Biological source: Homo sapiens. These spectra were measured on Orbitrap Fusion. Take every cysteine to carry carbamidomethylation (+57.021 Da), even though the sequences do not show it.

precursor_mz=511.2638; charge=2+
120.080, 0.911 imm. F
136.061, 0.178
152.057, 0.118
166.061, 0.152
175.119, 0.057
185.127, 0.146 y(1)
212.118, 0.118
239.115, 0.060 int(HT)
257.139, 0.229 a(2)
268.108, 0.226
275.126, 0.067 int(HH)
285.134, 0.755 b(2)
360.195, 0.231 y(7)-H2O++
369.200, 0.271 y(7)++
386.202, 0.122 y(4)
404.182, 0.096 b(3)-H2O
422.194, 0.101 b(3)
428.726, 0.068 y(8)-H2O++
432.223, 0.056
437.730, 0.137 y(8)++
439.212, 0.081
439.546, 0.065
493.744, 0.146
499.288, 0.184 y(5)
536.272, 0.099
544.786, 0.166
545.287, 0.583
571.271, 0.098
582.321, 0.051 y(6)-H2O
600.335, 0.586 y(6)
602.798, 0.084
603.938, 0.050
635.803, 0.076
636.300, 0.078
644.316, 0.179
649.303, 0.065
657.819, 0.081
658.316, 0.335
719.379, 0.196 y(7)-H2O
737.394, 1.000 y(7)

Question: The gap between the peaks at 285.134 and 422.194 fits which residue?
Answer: Delta = 137.060; match: histidine (H) (residue mass 137.059).

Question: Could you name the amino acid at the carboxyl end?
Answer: R, arginine.

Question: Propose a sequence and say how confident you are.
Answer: FHHTIGGSR[Label:13C(6)15N(4)], probability 0.99

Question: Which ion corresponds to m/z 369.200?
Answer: The ion observed at m/z 369.200 is y(7)++. It represents the last 7 residues (HTIGGSR), charge 2+.